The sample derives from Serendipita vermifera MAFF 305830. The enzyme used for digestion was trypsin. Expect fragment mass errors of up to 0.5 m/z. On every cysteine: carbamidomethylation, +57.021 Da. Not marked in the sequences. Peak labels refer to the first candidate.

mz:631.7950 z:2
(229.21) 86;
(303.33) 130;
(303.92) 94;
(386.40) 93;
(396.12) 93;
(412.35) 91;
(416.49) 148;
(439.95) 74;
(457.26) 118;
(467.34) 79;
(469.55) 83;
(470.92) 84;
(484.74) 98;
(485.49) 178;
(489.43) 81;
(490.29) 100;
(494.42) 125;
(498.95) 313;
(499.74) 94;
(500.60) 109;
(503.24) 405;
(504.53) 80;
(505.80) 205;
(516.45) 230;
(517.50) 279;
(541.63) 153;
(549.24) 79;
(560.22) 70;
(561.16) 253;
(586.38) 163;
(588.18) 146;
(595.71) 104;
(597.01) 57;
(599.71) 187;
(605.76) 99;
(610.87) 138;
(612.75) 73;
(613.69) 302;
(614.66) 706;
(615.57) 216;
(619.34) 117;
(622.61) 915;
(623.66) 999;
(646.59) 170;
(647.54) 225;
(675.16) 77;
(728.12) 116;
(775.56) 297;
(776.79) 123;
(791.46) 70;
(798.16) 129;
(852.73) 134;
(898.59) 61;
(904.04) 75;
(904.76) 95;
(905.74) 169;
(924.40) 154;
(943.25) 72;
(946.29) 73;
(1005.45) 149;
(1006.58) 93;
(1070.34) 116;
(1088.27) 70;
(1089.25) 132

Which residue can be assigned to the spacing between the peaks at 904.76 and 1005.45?
A difference of 100.69 is observed; it matches threonine (T), residue mass 101.05.

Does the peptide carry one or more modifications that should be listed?
No, nothing to report.

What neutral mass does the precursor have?
1261.575 Da, where the mass equals 2 times (m/z − 1.00728).

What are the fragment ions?
303.33 (y2 +QR) | 416.49 (y3 +L) | 517.50 (y4 +T) | 646.59 (y5 +E) | 775.56 (y6 +E) | 904.76 (y7 +E) | 1005.45 (y8 +T) | 503.24 (y8 2+) | 622.61 (precursor-H2O 2+) | 1006.58 (y8 iso1)

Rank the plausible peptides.
  AGETEEETLQR (very high, 99%)

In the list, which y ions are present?
y2, y3, y4, y5, y6, y7 and y8.